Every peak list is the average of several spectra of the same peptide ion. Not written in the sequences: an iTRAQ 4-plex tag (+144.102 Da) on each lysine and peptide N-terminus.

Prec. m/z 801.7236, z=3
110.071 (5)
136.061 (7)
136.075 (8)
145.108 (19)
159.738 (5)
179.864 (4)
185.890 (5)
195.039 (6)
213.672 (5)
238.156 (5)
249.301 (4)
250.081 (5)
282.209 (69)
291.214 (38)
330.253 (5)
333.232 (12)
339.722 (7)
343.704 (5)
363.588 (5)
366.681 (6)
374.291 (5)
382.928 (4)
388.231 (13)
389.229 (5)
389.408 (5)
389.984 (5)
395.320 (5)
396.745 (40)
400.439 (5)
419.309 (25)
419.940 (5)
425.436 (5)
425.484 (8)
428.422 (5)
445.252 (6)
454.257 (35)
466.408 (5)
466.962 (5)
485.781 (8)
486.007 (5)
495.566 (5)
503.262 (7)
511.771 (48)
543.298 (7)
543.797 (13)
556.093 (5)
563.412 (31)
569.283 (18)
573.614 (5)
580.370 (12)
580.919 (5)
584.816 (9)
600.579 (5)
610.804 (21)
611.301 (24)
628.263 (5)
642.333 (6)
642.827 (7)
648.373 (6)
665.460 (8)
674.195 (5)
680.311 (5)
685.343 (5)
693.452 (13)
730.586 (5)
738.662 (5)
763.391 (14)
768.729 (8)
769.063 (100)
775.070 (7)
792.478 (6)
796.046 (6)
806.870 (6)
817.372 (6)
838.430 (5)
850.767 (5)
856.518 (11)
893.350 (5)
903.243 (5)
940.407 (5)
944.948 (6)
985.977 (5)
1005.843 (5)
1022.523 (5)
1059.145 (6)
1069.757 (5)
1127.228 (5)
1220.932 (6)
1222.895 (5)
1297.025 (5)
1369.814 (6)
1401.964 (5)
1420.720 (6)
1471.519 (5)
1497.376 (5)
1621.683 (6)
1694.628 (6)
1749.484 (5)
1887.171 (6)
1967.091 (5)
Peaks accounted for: y1 +K (291.21), y2 +K (563.41), y2 2+ (282.21), y3 2+ +D (339.72), y4 +N (792.48), y4 2+ (396.75), y5 2+ +D (454.26), y6 +D (1022.52), y6 2+ (511.77), y7 2+ +D (569.28), b2 +KY (580.37), b3 +I (693.45), b4 +Y (856.52), b5 2+ +N (485.78), b6 2+ +D (543.30), y4-NH3 2+ (388.23), y5-H2O 2+ (445.25), y6-NH3 2+ (503.26), y8-H3PO4 2+ (610.80), y11-H3PO4 2+ (806.87), y13-H3PO4 2+ (944.95), b7-H3PO4 2+ (584.82), b8-H3PO4 2+ (642.33), a3 (665.46), precursor-H3PO4 3+ (769.06), precursor-NH3 3+ (796.05), imm. Y (136.08), cleaved tag (145.11), y8-H3PO4 2+ isotope (611.30), b8-H3PO4 2+ isotope (642.83)
Call: KYIYNDT(ph)DDDNDKK
Probability correct: 99%
PTMs: phosphorylation on T7
Elemental formula: C90[13C]12H160N23[15N]4O37P
Matched intensity: 59%
Order taken from the database: K1-Y2

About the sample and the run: Biological source: Plasmodium falciparum. Fragmentation was done with HCD.